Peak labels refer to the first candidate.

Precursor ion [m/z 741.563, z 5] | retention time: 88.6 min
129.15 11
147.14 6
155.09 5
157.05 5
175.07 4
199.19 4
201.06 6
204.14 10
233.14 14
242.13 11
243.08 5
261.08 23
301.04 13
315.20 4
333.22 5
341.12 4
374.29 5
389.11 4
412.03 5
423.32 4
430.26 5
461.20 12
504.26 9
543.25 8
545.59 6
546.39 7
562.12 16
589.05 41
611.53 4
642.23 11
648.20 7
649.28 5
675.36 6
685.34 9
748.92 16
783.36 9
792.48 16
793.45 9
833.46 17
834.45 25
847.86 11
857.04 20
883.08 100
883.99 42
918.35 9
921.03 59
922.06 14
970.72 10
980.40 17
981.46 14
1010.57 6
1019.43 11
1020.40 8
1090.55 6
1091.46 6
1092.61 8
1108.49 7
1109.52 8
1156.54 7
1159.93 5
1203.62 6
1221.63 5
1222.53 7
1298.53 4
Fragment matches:
147.14	y1
204.14	y2
301.04	b2
333.22	y3
412.03	b3-H2O
461.20	y5
543.25	b4
562.12	y6
589.05	y17+++
642.23	b5
675.36	y7
748.92	b12++
792.48	b13++
834.45	y16++
857.04	b14++
883.08	y17++
918.35	y10
921.03	b15++
970.72	b16++
1019.43	b8
1020.40	b8 M+1
1156.54	b9
Candidate: HYEIVFMVHPDQSEQVPGMIERYTAAITGAEGK (prob. 0.99)
PTMs: none
Elemental formula: C164H251N43O51S2
Monoisotopic mass: 3702.7811 Da
Share of listed intensity explained: 53%
Bonds covered: 18 of 32
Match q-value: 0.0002

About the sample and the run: Proteins were digested with trypsin. Mass spectrometer Orbitrap Fusion, fragmentation HCD. MS2 resolution: low (0.5 m/z tolerance).